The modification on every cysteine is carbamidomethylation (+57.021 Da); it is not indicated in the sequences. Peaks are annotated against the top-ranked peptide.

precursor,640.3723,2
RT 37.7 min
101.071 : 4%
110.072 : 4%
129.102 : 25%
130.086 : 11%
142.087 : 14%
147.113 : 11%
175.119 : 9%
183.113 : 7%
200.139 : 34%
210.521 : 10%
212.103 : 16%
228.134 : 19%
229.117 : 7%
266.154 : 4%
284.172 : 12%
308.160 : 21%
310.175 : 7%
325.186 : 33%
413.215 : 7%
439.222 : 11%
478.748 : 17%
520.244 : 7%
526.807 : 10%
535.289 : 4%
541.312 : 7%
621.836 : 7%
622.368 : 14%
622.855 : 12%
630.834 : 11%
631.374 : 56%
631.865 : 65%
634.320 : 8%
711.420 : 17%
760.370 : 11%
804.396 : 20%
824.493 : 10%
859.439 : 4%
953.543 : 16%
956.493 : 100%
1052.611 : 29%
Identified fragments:
- a1+, 101.07
- Imm-H, 110.07
- y1-H2O+, 129.10
- y1-NH3+, 130.09
- y1+, 147.11
- a2+, 200.14
- b2+, 228.13
- VE internal, 229.12
- y2+, 284.17
- b3-NH3+, 310.18
- y3+, 413.22
- b4-NH3+, 439.22
- y9++, 526.81
- y4+, 541.31
- precursor-H2O++, 631.37
- precursor-NH3++, 631.87
- y6+, 711.42
- y7+, 824.49
- y8+, 953.54
- y9+, 1052.61
Ranked matches:
1. QVVELAVKEHK - 0.99
PTMs: none
Precursor mass error: +0.4 ppm
Share of listed intensity explained: 53%
Bond coverage: 8 of 10
Source protein: Citron Rho-interacting kinase (CIT, O14578)
Organism: Homo sapiens
Precursor neutral mass: 1278.730 Da
Order not fixed by the main ion series: Q1-V2, A6-V7

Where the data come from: The sample comes from Homo sapiens. Peptides were produced with trypsin as the protease. Method used for fragmentation: HCD.